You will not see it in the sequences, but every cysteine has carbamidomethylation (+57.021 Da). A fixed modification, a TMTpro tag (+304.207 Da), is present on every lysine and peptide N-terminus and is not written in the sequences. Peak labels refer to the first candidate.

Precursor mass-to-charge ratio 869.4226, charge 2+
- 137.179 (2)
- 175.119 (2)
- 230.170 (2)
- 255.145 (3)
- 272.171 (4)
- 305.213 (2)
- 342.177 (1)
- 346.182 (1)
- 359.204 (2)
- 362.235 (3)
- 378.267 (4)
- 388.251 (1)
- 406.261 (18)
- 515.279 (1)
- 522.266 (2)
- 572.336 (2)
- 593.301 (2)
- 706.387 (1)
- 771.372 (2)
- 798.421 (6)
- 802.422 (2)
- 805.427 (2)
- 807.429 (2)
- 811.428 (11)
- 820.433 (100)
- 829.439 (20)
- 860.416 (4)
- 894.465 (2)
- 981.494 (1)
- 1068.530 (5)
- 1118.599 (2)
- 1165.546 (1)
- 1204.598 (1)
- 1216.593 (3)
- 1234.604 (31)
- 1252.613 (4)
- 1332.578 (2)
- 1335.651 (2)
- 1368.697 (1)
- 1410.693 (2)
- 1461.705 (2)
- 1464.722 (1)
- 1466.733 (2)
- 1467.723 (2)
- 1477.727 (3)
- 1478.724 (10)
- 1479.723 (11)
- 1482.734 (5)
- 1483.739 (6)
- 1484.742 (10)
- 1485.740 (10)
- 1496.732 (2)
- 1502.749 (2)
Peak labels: 175.119 (y1), 272.171 (y2), 359.204 (y3), 522.266 (y4), 593.301 (y5), 706.387 (y6), 807.429 (y7), 894.465 (y8), 981.494 (y9), 1068.530 (y10), 1332.578 (y12), 406.261 (b1), 255.145 (y2-NH3), 342.177 (y3-NH3), 1234.604 (y12-H3PO4), 572.336 (b3-H3PO4), 1118.599 (b9-H3PO4), 1368.697 (b11-H3PO4), 378.267 (a1), 820.433 (precursor-H3PO4 2+), 860.416 (precursor-H2O 2+), 305.213 (tag ion)
Proposed sequence: TPS[+79.9663]SSSTLAYSPR
Match confidence: 95%
Elemental formula: C65[13C]7H118N17[15N]2O28P
Monoisotopic mass: 1736.8307 Da
Bond coverage: 11 of 12
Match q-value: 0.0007
Taxon: Homo sapiens
Order not shown by the fragments: P2-S3

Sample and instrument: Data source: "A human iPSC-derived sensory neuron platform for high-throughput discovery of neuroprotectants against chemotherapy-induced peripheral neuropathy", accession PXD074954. The sample material stems from Homo sapiens. Conditions of this sample: run type: fraction series; extract: Fe-NTA phosphopeptide enrichment; fraction: 14. The peptides result from digestion with trypsin. Recorded with HCD fragmentation (instrument: Orbitrap Ascend).